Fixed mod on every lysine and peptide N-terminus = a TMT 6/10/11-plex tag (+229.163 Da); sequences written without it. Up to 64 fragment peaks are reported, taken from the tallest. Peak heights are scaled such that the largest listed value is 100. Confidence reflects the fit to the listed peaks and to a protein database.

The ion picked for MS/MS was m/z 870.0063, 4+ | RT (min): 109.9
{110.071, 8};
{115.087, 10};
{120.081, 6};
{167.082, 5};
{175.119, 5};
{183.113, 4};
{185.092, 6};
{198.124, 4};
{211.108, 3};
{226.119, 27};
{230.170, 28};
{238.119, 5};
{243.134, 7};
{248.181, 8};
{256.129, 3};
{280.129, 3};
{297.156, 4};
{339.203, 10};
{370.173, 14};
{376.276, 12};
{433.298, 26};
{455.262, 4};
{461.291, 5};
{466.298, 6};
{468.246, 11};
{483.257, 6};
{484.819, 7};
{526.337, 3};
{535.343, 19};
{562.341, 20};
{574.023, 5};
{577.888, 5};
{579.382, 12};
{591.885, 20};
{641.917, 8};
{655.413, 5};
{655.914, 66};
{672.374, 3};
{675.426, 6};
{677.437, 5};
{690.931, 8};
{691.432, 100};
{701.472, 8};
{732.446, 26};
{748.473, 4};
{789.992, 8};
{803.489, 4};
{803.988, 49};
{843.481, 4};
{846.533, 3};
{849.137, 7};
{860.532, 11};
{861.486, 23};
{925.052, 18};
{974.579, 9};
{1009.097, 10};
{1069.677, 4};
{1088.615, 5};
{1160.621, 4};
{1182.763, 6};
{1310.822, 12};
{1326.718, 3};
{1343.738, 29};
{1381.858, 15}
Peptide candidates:
  GGKPGLTIQAPQLEVSVPSANIEGLEGK [confident, 99%]
Modifications: only the fixed ones | Precursor error: +2.9 ppm | Explained intensity: 82% | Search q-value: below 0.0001 | Source protein: Neuroblast differentiation-associated protein AHNAK (AHNAK, Q09666) | Species: Homo sapiens
Fragment annotation:
{110.071, 8} "unassigned";
{115.087, 10} "unassigned";
{120.081, 6} "unassigned";
{167.082, 5} "PS-H2O internal";
{175.119, 5} "unassigned";
{183.113, 4} "unassigned";
{185.092, 6} "PS internal";
{198.124, 4} "PQ-CO internal";
{211.108, 3} "unassigned";
{226.119, 27} "PQ internal";
{230.170, 28} "cleaved tag";
{238.119, 5} "PSA-H2O internal";
{243.134, 7} "LE internal";
{248.181, 8} "unassigned";
{256.129, 3} "PSA internal";
{280.129, 3} "unassigned";
{297.156, 4} "QAP internal";
{339.203, 10} "PQL internal";
{370.173, 14} "PSAN internal";
{376.276, 12} "y1";
{433.298, 26} "y2";
{455.262, 4} "unassigned";
{461.291, 5} "unassigned";
{466.298, 6} "unassigned";
{468.246, 11} "PQLE internal";
{483.257, 6} "PSANI internal";
{484.819, 7} "b6++";
{526.337, 3} "b7-H2O++";
{535.343, 19} "b7++";
{562.341, 20} "y3";
{574.023, 5} "unassigned";
{577.888, 5} "unassigned";
{579.382, 12} "unassigned";
{591.885, 20} "b8++";
{641.917, 8} "unassigned";
{655.413, 5} "unassigned";
{655.914, 66} "b9++";
{672.374, 3} "y11++";
{675.426, 6} "y4";
{677.437, 5} "unassigned";
{690.931, 8} "unassigned";
{691.432, 100} "b10++";
{701.472, 8} "b3";
{732.446, 26} "y5";
{748.473, 4} "unassigned";
{789.992, 8} "unassigned";
{803.489, 4} "unassigned";
{803.988, 49} "b12++";
{843.481, 4} "y6-H2O";
{846.533, 3} "unassigned";
{849.137, 7} "unassigned";
{860.532, 11} "b13++";
{861.486, 23} "y6";
{925.052, 18} "b14++";
{974.579, 9} "y7";
{1009.097, 10} "b16-H2O++";
{1069.677, 4} "b7";
{1088.615, 5} "y8";
{1160.621, 4} "unassigned";
{1182.763, 6} "b8";
{1310.822, 12} "b9";
{1326.718, 3} "y11-NH3";
{1343.738, 29} "y11";
{1381.858, 15} "b10"

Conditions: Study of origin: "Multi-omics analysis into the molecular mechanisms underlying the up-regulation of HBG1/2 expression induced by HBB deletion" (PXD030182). This one is from Homo sapiens. Peptides were generated by digestion with trypsin. Fragment spectra were generated by HCD and measured on LTQ Orbitrap.